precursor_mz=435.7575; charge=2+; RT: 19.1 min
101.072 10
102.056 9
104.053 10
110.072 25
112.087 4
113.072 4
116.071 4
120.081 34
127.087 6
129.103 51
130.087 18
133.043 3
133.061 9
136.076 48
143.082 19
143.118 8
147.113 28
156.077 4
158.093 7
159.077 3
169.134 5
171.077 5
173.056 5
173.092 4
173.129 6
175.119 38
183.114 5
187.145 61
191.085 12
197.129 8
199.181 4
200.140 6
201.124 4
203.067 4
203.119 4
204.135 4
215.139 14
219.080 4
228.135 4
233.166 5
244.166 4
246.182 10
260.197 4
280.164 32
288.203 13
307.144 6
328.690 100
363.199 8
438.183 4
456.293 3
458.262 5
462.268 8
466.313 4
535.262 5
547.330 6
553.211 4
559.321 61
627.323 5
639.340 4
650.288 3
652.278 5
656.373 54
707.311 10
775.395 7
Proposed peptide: TLPPVTSR
Confidence: 0.95
Other contenders: nothing close
PTMs: none
Elemental formula: C38H67N11O12
Calculated mass: 869.4971 Da
Mass error: +3.9 ppm
Matched intensity: 47%
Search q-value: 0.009
Protein: Carboxypeptidase Q (LOC116289924, A0A6P8H8F7)
Stretches of unproven order: T1-L2, T6-S7
Explained peaks: y6 2+ (328.690), a2 (187.145), y5 (559.321), y6 (656.373), y1 (175.119), y5 2+ (280.164), b2 (215.139), y4 (462.268), b2-H2O (197.129), y3 (363.199), y1-NH3 (158.093), int VT-CO (173.129), int VT-H2O (183.114), int VT (201.124), imm R-NH3 (112.087)

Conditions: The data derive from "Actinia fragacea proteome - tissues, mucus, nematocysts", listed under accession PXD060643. The sample derives from Actinia fragacea. The sample: extract: SDT buffer protein extract, trypsin digest. The enzyme used for digestion was trypsin. Note that the data were acquired on Q Exactive HF with HCD fragmentation.